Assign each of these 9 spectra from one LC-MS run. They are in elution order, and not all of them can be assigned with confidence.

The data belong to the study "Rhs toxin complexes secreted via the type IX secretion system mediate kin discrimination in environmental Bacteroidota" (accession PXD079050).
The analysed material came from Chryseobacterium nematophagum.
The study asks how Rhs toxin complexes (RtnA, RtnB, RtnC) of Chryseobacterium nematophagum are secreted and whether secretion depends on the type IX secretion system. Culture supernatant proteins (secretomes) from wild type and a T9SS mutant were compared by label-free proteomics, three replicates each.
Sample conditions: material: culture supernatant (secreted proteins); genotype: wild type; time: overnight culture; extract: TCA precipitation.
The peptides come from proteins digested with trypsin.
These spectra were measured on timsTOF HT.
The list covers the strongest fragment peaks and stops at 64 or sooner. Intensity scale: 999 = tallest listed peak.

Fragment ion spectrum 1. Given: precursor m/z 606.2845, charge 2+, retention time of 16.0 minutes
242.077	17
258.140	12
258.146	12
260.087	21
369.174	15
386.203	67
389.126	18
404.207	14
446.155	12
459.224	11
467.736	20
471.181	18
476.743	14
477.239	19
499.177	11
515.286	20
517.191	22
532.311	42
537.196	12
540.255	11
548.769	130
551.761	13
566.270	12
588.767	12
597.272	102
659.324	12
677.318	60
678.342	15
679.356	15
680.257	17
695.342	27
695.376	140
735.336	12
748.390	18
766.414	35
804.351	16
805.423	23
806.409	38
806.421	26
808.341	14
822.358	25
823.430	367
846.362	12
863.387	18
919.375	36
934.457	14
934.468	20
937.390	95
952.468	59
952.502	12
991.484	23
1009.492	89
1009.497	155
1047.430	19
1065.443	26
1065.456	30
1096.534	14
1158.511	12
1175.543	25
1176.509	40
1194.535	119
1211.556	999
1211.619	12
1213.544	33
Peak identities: 404.21 y3 +EQK | 532.31 y4 +K | 695.38 y5 +Y | 766.41 y6 +A | 823.43 y7 +G | 952.47 y8 +E | 476.74 y8²⁺ | 1009.50 y9 +G | 1096.53 y10 +S | 548.77 y10²⁺ | 260.09 b3 +N(deam)SG | 389.13 b4 +E | 446.16 b5 +G | 517.19 b6 +A | 680.26 b7 +Y | 808.34 b8 +K | 937.39 b9 +E | 1065.44 b10 +Q | 258.15 y2-NH3 | 386.20 y3-H2O | 515.29 y4-NH3 | 678.34 y5-NH3 | 748.39 y6-H2O | 805.42 y7-H2O | 806.41 y7-NH3 | 934.47 y8-H2O | 467.74 y8-H2O²⁺ | 991.48 y9-H2O | 540.26 y10-NH3²⁺ | 242.08 b3-H2O | 499.18 b6-H2O | 919.38 b9-H2O | 1047.43 b10-H2O | 597.27 parent-H2O²⁺ | 1211.56 parent
Leading candidate: N(deam)SGEGAYKEQK, probability 99%
Neutral mass: 1210.554 Da
Order not fixed by the main ion series: none

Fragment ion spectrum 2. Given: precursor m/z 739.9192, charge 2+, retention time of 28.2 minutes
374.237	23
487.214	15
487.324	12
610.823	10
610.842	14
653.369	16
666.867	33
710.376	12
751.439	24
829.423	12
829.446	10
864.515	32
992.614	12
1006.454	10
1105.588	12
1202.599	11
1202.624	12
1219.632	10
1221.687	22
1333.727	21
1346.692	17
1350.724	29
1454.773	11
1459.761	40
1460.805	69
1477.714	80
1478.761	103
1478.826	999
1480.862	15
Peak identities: 374.24 y3 +NIK | 487.32 y4 +I | 751.44 y6 +TY | 864.52 y7 +L | 992.61 y8 +K | 1221.69 y10 +ND | 1350.72 y11 +Q(deam) | 487.21 b4 | 829.45 b7 +KLT | 1105.59 b9 +YI | 1219.63 b10 +N | 666.87 b11²⁺ +I | 710.38 b6-H2O | 1202.60 b10-NH3 | 1478.83 parent
Leading candidate: KQ(deam)NDKLTYINIK, probability 98%
Neutral mass: 1477.824 Da
Order not fixed by the main ion series: N3-D4

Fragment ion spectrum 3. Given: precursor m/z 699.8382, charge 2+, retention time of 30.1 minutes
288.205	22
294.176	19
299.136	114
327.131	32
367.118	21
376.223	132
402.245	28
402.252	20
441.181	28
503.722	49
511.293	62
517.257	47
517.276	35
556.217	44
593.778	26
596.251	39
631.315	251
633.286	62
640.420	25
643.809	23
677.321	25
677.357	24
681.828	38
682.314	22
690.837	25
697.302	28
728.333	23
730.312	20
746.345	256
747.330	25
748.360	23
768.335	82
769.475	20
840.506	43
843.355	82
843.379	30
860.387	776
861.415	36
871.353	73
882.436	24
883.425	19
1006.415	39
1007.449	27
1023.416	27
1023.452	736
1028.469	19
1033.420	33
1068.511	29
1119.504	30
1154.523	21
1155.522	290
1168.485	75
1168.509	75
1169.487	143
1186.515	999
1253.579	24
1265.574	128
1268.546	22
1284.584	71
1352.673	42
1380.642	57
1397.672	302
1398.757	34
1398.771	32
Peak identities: 288.21 y2 +LR | 402.25 y3 +N | 517.28 y4 +N(deam) | 631.32 y5 +N | 746.35 y6 +D | 860.39 y7 +N | 1023.45 y8 +Y | 1186.52 y9 +Y | 376.22 b3 +LVY | 728.33 y6-H2O | 843.36 y7-NH3 | 1006.42 y8-NH3 | 503.72 y8-NH3²⁺ | 1168.51 y9-H2O | 1169.49 y9-NH3 | 1268.55 y10-NH3 | 690.84 parent-H2O²⁺ | 441.18 internal-YYN
Leading candidate: LVYYNDNN(deam)NLR, probability 90%; LVYYNDNNN(deam)LR, probability 5%
The peaks do not settle the modification site.
Neutral mass: 1397.662 Da
Order not fixed by the main ion series: L1-V2, L10-R11

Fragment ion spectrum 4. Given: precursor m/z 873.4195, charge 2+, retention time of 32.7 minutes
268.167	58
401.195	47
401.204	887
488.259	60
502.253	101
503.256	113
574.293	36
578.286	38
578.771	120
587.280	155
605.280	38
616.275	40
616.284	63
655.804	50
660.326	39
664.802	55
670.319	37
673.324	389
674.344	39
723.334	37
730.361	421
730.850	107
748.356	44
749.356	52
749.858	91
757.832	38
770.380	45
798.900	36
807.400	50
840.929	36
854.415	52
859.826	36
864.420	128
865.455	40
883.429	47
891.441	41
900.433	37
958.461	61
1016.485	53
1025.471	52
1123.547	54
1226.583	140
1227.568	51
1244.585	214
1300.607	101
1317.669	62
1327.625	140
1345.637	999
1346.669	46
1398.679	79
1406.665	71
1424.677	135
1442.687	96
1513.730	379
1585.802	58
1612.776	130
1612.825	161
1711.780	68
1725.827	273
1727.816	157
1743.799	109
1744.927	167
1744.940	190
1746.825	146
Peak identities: 401.20 y4 | 502.25 y5 +T | 674.34 y7 +TA | 1016.49 y10 +PMN | 730.36 b7 | 958.46 b9 +PM | 587.28 b11²⁺ +NT | 1244.59 b12 +A | 1345.64 b13 +T | 673.32 b13²⁺ | 1442.69 b14 +P | 1513.73 b15 +A | 1612.78 b16 +V | 770.38 y8-H2O | 578.77 b11-NH3²⁺ | 1226.58 b12-H2O | 1227.57 b12-NH3 | 1327.63 b13-H2O | 664.80 b13-NH3²⁺ | 1424.68 b14-H2O | 748.36 b15-H2O²⁺ | 864.42 parent-H2O²⁺ | 268.17 internal-PAV | 616.28 internal-PMNTAT
Leading candidate: RGTVMNAPMNTATPAVN(deam), probability 98%
Neutral mass: 1744.824 Da
Order not fixed by the main ion series: R1-A7, P8-M9

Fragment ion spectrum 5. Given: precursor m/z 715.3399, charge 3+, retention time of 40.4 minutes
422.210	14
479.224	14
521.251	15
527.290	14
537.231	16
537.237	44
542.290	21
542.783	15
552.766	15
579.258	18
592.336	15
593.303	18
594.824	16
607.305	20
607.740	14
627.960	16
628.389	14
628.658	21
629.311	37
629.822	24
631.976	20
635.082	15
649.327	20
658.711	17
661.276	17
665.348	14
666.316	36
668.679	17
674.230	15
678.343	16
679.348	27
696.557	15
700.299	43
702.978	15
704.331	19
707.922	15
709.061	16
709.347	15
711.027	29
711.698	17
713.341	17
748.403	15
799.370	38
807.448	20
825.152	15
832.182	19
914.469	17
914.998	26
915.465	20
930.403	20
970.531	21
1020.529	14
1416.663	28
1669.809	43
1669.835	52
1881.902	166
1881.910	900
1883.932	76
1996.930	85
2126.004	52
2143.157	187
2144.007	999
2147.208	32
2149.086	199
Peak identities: 422.21 y4 | 537.23 y5 +D | 700.30 y6 +Y | 799.37 y7 +V | 521.25 y9²⁺ +IE | 1669.84 y14 | 1881.90 y16 +PN(deam) | 1996.93 y17 +D | 666.32 y17³⁺ | 709.35 parent-H2O³⁺ | 2144.01 parent
Leading candidate: FDPN(deam)WKKADIEVYDMSGK, probability 80%
Neutral mass: 2142.998 Da

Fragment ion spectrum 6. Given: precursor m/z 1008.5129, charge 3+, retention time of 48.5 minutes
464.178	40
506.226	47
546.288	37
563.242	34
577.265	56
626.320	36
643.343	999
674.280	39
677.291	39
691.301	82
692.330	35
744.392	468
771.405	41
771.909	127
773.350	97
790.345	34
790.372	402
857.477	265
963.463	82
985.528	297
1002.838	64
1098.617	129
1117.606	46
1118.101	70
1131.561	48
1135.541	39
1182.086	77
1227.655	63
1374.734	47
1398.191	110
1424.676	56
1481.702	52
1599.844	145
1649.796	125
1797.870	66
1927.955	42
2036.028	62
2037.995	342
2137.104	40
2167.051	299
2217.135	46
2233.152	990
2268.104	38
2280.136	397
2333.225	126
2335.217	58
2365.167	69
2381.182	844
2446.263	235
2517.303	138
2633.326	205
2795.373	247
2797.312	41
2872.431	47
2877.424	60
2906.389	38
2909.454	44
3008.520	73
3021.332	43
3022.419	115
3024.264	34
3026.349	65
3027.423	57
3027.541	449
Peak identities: 546.29 y5 | 643.34 y6 +P | 744.39 y7 +T | 857.48 y8 +I | 985.53 y9 +Q | 1098.62 y10 +I | 1227.66 y11 +Q(deam) | 1374.73 y12 +F | 771.91 y14²⁺ +PA | 1599.84 y15 +G | 2036.03 y19 | 2137.10 y20 +T | 2333.23 y22 +VP | 2633.33 y25 +DAN | 506.23 b4 | 577.27 b5 +A | 691.30 b6 +N | 790.37 b7 +V | 1424.68 b13 | 1481.70 b14 +G | 1649.80 b16 +PA | 963.46 b18²⁺ +FQ(deam) | 2167.05 b20 +IQ | 2280.14 b21 +I | 2381.18 b22 +T | 2877.42 b27 | 626.32 y6-NH3 | 2217.14 y21-NH3 | 674.28 b6-NH3 | 773.35 b7-NH3 | 1131.56 b21-H2O²⁺ | 1182.09 b22-H2O²⁺ | 1002.84 parent-NH3³⁺ | 464.18 internal-NYDA
Leading candidate: INYDANVPTDHLAGPAFQ(deam)IQITPPSTNK, probability 99%
Neutral mass: 3022.517 Da
Order not fixed by the main ion series: I1-Y3, D10-A13, P15-A16, P24-N27

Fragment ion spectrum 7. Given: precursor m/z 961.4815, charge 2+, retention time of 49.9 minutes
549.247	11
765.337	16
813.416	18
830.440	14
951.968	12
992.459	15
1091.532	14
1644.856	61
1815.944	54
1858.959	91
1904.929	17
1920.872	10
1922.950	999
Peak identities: 765.34 y7 | 992.46 y9 +NI | 1091.53 y10 +V | 830.44 b8 | 813.42 b8-NH3 | 951.97 parent-H2O²⁺
Leading candidate: GDVLAFNIVNIQDSSSNK as its M+1 isotope, probability 50%; GDVLAFN(deam)IVNIQDSSSNK, probability 5%
Deamidation and a 13C precursor both add about 1 Da.
Neutral mass: 1920.948 Da (M+1 peak)

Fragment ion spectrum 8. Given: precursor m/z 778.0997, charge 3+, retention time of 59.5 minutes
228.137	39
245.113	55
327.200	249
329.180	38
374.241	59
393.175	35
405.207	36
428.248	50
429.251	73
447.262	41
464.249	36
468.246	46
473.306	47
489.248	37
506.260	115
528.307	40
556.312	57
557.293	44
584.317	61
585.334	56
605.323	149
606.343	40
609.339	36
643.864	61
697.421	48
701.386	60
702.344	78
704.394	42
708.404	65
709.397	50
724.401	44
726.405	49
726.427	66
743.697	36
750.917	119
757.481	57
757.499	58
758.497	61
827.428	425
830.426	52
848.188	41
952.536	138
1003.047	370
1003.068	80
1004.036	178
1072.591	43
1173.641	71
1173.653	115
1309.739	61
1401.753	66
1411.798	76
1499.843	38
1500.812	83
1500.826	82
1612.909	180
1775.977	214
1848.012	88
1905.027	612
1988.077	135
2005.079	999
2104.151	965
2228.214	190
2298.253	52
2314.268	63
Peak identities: 374.24 y3 +LNK | 473.31 y4 +V | 757.50 y7 +GKV | 1072.59 y10 +DEA | 1173.65 y11 +T | 643.86 y12²⁺ +I | 1499.84 y14 +VN | 1612.91 y15 +L | 1775.98 y16 +Y | 952.54 y18²⁺ +GA | 2005.08 y19 +T | 1003.05 y19²⁺ | 2104.15 y20 +V | 228.14 b2 +NL | 327.20 b3 +V | 428.25 b4 +T | 556.31 b6 +GA | 1988.08 y19-NH3 | 468.25 b5-NH3 | 702.34 b7-NH3 | 329.18 internal-NIT | 393.18 internal-TGAY | 447.26 internal-AYLV | 758.50 y7+i
Leading candidate: NLVTGAYLVNITDEAGKVVLNK as its M+1 isotope, probability 75%; NLVTGAYLVN(deam)ITDEAGKVVLNK, probability 15%
Neutral mass: 2331.277 Da (M+1 peak)

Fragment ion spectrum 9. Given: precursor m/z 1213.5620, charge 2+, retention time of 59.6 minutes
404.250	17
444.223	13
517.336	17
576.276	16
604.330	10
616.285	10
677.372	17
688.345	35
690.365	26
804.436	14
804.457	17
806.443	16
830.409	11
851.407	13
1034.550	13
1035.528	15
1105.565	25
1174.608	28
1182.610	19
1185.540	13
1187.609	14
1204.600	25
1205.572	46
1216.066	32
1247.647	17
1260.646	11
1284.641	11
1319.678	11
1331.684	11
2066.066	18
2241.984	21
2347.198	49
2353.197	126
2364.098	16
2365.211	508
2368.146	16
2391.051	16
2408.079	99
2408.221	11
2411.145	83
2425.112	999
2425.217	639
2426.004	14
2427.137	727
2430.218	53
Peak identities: 404.25 y4 | 517.34 y5 +L | 677.37 y6 +C(cam) | 1185.54 y10 | 2241.98 y18 | 688.35 b6 | 851.41 b7 +Y
Leading candidate: LAQNNFYENFTEN(deam)YC(cam)LGISK, probability 70%; LAQNNFYENFTENYC(cam)LGISK as its M+1 isotope, probability 5%; LAQNNFYEN(deam)FTENYC(cam)LGISK, probability 5%
Neutral mass: 2425.109 Da